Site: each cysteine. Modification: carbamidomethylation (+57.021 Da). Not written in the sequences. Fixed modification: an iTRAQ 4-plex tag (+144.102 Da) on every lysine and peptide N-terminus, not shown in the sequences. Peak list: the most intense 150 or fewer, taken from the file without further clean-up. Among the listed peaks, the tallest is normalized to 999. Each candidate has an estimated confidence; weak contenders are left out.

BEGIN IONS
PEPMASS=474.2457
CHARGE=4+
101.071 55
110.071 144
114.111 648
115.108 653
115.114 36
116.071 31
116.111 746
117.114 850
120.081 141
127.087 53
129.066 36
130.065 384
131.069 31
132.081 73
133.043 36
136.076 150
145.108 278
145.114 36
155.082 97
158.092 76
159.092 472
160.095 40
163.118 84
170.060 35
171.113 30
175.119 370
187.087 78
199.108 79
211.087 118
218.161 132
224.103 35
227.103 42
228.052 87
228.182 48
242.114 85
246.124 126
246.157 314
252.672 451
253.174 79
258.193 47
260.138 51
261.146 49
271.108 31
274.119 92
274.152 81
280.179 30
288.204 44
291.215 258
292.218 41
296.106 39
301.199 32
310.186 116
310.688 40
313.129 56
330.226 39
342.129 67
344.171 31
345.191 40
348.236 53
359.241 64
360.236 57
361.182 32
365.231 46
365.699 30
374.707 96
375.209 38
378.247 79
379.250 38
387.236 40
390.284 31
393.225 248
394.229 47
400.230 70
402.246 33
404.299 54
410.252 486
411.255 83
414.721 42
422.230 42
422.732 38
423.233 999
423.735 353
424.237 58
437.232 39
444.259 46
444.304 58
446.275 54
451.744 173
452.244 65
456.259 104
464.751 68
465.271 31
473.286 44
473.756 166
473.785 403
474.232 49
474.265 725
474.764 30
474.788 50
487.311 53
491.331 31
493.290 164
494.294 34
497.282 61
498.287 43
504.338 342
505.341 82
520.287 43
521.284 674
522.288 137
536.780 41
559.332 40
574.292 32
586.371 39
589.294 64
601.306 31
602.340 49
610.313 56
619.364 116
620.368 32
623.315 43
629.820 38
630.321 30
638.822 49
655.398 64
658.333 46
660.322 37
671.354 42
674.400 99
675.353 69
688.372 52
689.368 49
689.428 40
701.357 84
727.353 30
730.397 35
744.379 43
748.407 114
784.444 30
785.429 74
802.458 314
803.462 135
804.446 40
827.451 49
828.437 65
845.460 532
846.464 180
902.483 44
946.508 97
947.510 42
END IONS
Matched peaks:
101.071	imm(Q)
114.111	reporter
115.108	reporter
115.114	reporter
116.111	reporter
117.114	reporter
120.081	imm(F)
127.087	internal PG-CO
145.108	intact tag
155.082	internal PG
158.092	y1-NH3
159.092	imm(W)
160.095	imm(W) isotope
171.113	internal TP-CO
175.119	y1
199.108	internal TP
218.161	a1
224.103	internal PGS-H2O
227.103	internal PE
242.114	internal PGS
246.124	internal SW-CO
246.157	b1
252.672	y3 2+
253.174	y3 2+ isotope
274.119	internal SW
310.186	y4 2+
310.688	y4 2+ isotope
330.226	internal GK
342.129	internal PED
365.231	a2
365.699	y5-H2O 2+
374.707	y5 2+
375.209	y5 2+ isotope
393.225	b2
394.229	b2 isotope
414.721	y6-NH3 2+
423.233	y6 2+
423.735	y6 2+ isotope
424.237	y6 2+ 2nd isotope
464.751	y7-H2O 2+
487.311	y3-NH3
493.290	a3
494.294	a3 isotope
504.338	y3
505.341	y3 isotope
521.284	b3
522.288	b3 isotope
574.292	internal EDGK
601.306	b4-NH3
602.340	y4-NH3
610.313	y9 2+
619.364	y4
620.368	y4 isotope
629.820	y10-H2O 2+
630.321	y10-H2O 2+ isotope
638.822	y10 2+
658.333	b5-NH3
675.353	b5
730.397	y5-H2O
744.379	b6-H2O
748.407	y5
827.451	y6-H2O
828.437	y6-NH3
845.460	y6
846.464	y6 isotope
946.508	y7
947.510	y7 isotope
Interpretation: TFQPGSWTPEDGKR 99%
Formula: C79[13C]6H128N22[15N]2O25
Monoisotopic mass: 1892.9624 Da
Bond coverage: 11 of 13
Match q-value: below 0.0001
Protein: NADH dehydrogenase [ubiquinone] 1 alpha subcomplex assembly factor 2 (Ndufaf2, Q59J78)
Precursor neutral mass: 1892.954 Da
Residues whose order the peaks leave open: S6-W7, G12-K13

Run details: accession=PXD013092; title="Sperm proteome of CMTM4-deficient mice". Material from Mus musculus was analysed. Conditions of this sample: material: sperm; itraq mix: Cmtm4 knockout and wild type. Peptides were generated by digestion with trypsin. MS used: Q Exactive.